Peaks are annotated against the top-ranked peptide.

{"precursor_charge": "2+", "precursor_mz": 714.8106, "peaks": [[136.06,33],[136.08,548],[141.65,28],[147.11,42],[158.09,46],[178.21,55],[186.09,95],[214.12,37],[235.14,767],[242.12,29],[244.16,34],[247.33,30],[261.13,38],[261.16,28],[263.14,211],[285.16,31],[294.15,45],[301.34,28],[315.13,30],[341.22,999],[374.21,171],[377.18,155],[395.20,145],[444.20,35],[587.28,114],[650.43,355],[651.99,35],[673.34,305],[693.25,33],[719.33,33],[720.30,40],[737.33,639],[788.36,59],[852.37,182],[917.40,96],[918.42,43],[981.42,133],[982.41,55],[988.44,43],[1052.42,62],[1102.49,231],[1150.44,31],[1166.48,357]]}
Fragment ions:
- 147.11: y1
- 294.15: y2
- 395.20: y3
- 737.33: y6
- 852.37: y7
- 1166.48: y10
- 263.14: b2
- 377.18: b3
- 673.34: y6-CH4SO
- 719.33: y6-H2O
- 720.30: y6-NH3
- 788.36: y7-CH4SO
- 917.40: y8-CH4SO
- 1102.49: y10-CH4SO
- 235.14: a2
- 158.09: int(NA-CO)
- 186.09: int(NA)
- 214.12: int(VN)
- 285.16: int(VNA)
- 315.13: int(NAE)
- 136.08: Y immonium
Candidate: YVNAEDPNMTM(+15.99)K
Match confidence: 0.99
Formula: C59H93N15O22S2 | Calculated mass: 1427.6061 Da | Precursor mass error: +0.4 ppm | Explained intensity: 63% | Cleavages seen: 7 of 11 | Protein: NADH-ubiquinone oxidoreductase subunit 8-like (LOC113494795, A0A7E5VL98) | Observed mass: 1427.607 Da

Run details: Species in the dataset: Spodoptera frugiperda and Trichoplusia ni. For digestion, trypsin was used. Multiply charged fragments may be listed at their singly charged m/z, since the data were charge-deconvoluted.